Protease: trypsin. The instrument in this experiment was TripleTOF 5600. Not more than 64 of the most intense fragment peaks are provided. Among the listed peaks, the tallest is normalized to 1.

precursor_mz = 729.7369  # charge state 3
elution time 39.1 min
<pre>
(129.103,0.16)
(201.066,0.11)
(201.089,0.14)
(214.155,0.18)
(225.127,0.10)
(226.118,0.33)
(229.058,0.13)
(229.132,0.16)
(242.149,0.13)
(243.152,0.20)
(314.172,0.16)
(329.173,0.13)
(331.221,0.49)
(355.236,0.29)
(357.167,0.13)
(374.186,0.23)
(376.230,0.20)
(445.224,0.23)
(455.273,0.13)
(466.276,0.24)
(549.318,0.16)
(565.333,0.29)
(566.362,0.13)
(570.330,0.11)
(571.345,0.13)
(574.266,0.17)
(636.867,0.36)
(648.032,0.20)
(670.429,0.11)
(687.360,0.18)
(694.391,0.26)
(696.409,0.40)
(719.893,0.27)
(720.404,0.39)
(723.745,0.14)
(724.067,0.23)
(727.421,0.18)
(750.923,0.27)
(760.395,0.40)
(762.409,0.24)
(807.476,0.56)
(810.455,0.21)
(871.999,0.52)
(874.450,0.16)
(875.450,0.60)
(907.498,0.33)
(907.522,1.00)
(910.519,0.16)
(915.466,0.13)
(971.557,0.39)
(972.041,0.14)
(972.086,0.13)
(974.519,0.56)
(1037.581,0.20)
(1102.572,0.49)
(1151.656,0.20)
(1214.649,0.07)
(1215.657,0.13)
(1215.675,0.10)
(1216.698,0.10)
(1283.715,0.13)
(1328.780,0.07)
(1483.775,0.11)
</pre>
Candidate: MNKAELIDVLTQKLGSDRR
Chance of being right: 90%
Could also be: none found
Molecular formula: C92H163N29O30S; Error: +2.2 ppm; Explained intensity: 36%; Organism: Mycobacterium tuberculosis; Neutral mass: 2186.189 Da; Residues whose order the peaks leave open: M1-N2, V9-D17
Assigned peaks:
<pre>
(129.103,0.16) (unassigned)
(201.066,0.11) (unassigned)
(201.089,0.14) (unassigned)
(214.155,0.18) (unassigned)
(225.127,0.10) (unassigned)
(226.118,0.33) (unassigned)
(229.058,0.13) (unassigned)
(229.132,0.16) (unassigned)
(242.149,0.13) (unassigned)
(243.152,0.20) (unassigned)
(314.172,0.16) (int(AEL))
(329.173,0.13) (unassigned)
(331.221,0.49) (y2)
(355.236,0.29) (unassigned)
(357.167,0.13) (unassigned)
(374.186,0.23) (b3)
(376.230,0.20) (unassigned)
(445.224,0.23) (b4)
(455.273,0.13) (unassigned)
(466.276,0.24) (unassigned)
(549.318,0.16) (unassigned)
(565.333,0.29) (unassigned)
(566.362,0.13) (unassigned)
(570.330,0.11) (unassigned)
(571.345,0.13) (unassigned)
(574.266,0.17) (b5)
(636.867,0.36) (y11++)
(648.032,0.20) (unassigned)
(670.429,0.11) (unassigned)
(687.360,0.18) (b6)
(694.391,0.26) (y12++)
(696.409,0.40) (unassigned)
(719.893,0.27) (unassigned)
(720.404,0.39) (unassigned)
(723.745,0.14) (parent-H2O+++)
(724.067,0.23) (parent-NH3+++)
(727.421,0.18) (unassigned)
(750.923,0.27) (y13++)
(760.395,0.40) (unassigned)
(762.409,0.24) (unassigned)
(807.476,0.56) (y14++)
(810.455,0.21) (unassigned)
(871.999,0.52) (y15++)
(874.450,0.16) (unassigned)
(875.450,0.60) (unassigned)
(907.498,0.33) (unassigned)
(907.522,1.00) (y16++)
(910.519,0.16) (unassigned)
(915.466,0.13) (b8)
(971.557,0.39) (y17++)
(972.041,0.14) (unassigned)
(972.086,0.13) (unassigned)
(974.519,0.56) (unassigned)
(1037.581,0.20) (unassigned)
(1102.572,0.49) (unassigned)
(1151.656,0.20) (unassigned)
(1214.649,0.07) (unassigned)
(1215.657,0.13) (unassigned)
(1215.675,0.10) (unassigned)
(1216.698,0.10) (unassigned)
(1283.715,0.13) (unassigned)
(1328.780,0.07) (unassigned)
(1483.775,0.11) (unassigned)
</pre>